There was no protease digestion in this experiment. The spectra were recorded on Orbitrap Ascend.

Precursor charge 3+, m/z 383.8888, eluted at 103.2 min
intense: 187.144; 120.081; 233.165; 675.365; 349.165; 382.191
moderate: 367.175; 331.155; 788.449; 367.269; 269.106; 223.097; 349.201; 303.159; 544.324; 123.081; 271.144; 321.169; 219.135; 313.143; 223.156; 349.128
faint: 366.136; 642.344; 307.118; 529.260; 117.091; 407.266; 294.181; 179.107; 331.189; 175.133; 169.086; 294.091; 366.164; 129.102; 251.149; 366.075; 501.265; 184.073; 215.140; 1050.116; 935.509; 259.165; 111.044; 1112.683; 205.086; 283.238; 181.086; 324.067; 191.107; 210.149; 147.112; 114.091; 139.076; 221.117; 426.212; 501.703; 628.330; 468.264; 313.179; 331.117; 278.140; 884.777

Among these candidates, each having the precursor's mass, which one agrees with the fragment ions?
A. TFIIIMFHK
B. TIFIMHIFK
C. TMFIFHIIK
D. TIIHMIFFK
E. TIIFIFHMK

Option B. Matched b and y ions per candidate: 3 for A, 9 for B, 2 for C, 5 for D and 5 for E.

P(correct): 0.99
What each peak is:
  120.08 imm F
  129.10 y1-H2O
  147.11 y1
  187.14 a2
  215.14 b2
  294.18 y2
  382.19 internal-IMH
  407.27 y3
  468.26 y7^2
  529.26 internal-FIMH
  544.32 y4
  675.37 y5
  788.45 y6
  935.51 y7